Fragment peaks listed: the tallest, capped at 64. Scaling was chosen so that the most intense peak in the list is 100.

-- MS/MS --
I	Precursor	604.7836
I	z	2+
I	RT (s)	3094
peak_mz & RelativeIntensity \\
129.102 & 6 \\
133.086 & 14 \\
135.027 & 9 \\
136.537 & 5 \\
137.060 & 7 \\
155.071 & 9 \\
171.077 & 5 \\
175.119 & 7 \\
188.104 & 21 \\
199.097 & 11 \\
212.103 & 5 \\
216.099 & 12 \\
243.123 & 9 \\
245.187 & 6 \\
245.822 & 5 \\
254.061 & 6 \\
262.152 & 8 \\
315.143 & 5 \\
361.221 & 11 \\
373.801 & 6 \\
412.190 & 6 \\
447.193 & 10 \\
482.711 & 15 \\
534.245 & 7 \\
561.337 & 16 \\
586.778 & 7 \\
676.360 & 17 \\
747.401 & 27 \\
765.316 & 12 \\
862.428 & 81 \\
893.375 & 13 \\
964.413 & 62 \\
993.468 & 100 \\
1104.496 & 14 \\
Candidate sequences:
  NTMDADSLVSR (0.99)
Modified residues: none | Calculated monoisotopic mass: 1207.5503 Da | Mass error: +1.9 ppm | Matched intensity: 54% | Bonds covered: 8 of 10 | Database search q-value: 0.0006 | Protein: Natural resistance-associated macrophage protein 2 (SLC11A2, P49281) | Order taken from the database: N1-T2, S7-L8
Fragment matches: y1 at 175.119, y2 at 262.152, y3 at 361.221, y5 at 561.337, y6 at 676.360, y7 at 747.401, y8 at 862.428, y9 at 993.468, b2 at 216.099, a2 at 188.104

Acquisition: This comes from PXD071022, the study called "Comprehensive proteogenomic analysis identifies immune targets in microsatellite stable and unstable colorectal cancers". Biological source: Homo sapiens. Sample details: material: primary tumor tissue (colon); clinical group: colorectal adenocarcinoma; extract: HLA class I peptides (W6/32 immunoprecipitation). The workflow contained no protease digestion step. Data acquired on Orbitrap Ascend.